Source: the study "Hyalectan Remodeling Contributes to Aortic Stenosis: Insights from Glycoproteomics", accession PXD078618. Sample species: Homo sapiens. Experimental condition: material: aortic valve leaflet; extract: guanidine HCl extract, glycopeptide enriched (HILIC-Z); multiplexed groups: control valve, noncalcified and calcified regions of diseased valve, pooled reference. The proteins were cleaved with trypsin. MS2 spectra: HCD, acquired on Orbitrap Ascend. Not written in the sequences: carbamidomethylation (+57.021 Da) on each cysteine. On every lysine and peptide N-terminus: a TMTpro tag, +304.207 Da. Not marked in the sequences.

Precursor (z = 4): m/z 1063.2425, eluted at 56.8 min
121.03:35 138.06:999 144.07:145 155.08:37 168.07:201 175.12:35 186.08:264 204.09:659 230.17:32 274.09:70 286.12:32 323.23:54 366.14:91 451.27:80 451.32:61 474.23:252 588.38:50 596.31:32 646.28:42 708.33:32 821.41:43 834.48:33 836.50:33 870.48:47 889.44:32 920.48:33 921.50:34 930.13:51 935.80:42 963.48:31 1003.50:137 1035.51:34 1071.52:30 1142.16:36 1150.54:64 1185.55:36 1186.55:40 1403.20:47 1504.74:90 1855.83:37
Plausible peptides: {"DQCIVDDITYNVNDTFHK, glycosylated (about 1445 Da of glycan, composition uncertain)": "90%"}
Peaks accounted for:
451.32: y1
588.38: y2
836.50: y4
708.33: b3
821.41: b4
920.48: b5
1035.51: b6
1150.54: b7
138.06: oxonium HexNAc fragment
144.07: oxonium HexNAc fragment
168.07: oxonium HexNAc-2H2O
186.08: oxonium HexNAc-H2O
204.09: oxonium HexNAc
366.14: oxonium HexHexNAc
935.80: Y0³⁺
1003.50: Y1³⁺
1403.20: Y0²⁺
1504.74: Y1²⁺